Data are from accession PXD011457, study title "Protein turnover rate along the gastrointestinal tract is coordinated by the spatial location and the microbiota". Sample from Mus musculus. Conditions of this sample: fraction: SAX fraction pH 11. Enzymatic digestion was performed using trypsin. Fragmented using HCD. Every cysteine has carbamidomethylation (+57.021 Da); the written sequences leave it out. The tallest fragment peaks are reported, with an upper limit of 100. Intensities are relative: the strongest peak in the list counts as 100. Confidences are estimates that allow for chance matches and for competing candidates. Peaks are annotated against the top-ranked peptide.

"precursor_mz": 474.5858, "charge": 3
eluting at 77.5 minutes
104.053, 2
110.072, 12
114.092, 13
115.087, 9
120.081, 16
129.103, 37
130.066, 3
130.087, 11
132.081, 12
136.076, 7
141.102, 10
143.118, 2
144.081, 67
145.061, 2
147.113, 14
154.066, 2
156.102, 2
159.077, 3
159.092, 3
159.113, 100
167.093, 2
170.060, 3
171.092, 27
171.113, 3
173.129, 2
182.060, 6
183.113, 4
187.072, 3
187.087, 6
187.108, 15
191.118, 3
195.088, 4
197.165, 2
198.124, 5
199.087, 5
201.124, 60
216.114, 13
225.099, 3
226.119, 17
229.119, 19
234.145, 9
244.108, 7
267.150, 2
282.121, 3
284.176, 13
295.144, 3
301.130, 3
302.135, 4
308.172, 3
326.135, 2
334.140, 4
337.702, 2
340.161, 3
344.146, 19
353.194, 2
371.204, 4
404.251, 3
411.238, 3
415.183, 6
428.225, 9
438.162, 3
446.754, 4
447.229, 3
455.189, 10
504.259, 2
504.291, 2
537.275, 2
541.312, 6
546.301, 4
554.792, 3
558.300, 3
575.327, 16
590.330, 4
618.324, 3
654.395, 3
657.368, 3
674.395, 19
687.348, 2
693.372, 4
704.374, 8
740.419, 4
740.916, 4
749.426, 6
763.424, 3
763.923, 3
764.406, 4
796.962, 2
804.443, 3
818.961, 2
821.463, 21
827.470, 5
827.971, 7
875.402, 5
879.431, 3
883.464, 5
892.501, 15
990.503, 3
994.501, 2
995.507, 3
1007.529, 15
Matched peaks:
| m/z | ion |
|---|---|
| 120.081 | immonium F |
| 129.103 | y1-H2O |
| 130.087 | y1-NH3 |
| 147.113 | y1 |
| 159.113 | a2 |
| 187.108 | b2 |
| 234.145 | y2 |
| 302.135 | b3 |
| 334.140 | DAF internal |
| 337.702 | y6^2 |
| 344.146 | DLD internal |
| 411.238 | y7^2 |
| 415.183 | DLDA internal |
| 446.754 | y8^2 |
| 504.291 | y4 |
| 558.300 | y5-NH3 |
| 575.327 | y5 |
| 618.324 | y11^2 |
| 657.368 | y6-NH3 |
| 674.395 | y6 |
| 804.443 | y7-NH3 |
| 821.463 | y7 |
| 892.501 | y8 |
| 990.503 | y9-NH3 |
| 1007.529 | y9 |
Peptide: SVDLDAFVARNSK
Posterior probability: 99%
Calculated mass: 1420.7310 Da
Precursor mass error: +3.2 ppm
Bond coverage: 10 of 12
Precursor neutral mass: 1420.736 Da
Order not fixed by the main ion series: S1-V2, R10-N11